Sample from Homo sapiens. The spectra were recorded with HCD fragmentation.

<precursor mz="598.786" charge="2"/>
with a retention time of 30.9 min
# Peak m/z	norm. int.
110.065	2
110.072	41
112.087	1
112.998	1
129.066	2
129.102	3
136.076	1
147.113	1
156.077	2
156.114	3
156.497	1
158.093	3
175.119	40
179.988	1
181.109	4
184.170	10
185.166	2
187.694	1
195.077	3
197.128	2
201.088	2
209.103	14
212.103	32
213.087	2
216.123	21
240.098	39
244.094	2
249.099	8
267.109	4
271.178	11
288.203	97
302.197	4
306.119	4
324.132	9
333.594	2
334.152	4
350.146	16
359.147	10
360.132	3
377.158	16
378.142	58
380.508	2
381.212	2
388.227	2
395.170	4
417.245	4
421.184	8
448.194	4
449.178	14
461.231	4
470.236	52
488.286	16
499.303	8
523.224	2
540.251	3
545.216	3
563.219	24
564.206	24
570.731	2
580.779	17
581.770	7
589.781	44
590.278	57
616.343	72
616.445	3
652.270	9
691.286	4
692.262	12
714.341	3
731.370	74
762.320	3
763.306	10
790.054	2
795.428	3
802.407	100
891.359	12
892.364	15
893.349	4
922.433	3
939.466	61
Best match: QEHADQAEIR
Confidence: 99%
Modified residues: none; Chemical formula: C48H77N17O19; Bonds covered: 8 of 9; Order not fixed by the main ion series: Q1-E2
Fragment matches:
mz,ion
110.072,H immonium
112.087,R-NH3 immonium
158.093,y_1-NH3+
175.119,y_1+
181.109,internal HA-CO
201.088,internal AE
209.103,internal HA
240.098,b_2-H2O+
244.094,internal DQ
249.099,internal EH-H2O
267.109,internal EH
271.178,y_2-NH3+
288.203,y_2+
324.132,internal HAD
377.158,b_3-H2O+
378.142,b_3-NH3+
395.170,b_3+
417.245,y_3+
448.194,b_4-H2O+
449.178,b_4-NH3+
461.231,y_8-H2O++
470.236,y_8++
488.286,y_4+
563.219,b_5-H2O+
564.206,b_5-NH3+
589.781,p-H2O++
590.278,p-NH3++
616.343,y_5+
691.286,b_6-H2O+
692.262,b_6-NH3+
714.341,y_6-NH3+
731.370,y_6+
762.320,b_7-H2O+
763.306,b_7-NH3+
802.407,y_7+
891.359,b_8-H2O+
922.433,y_8-NH3+
939.466,y_8+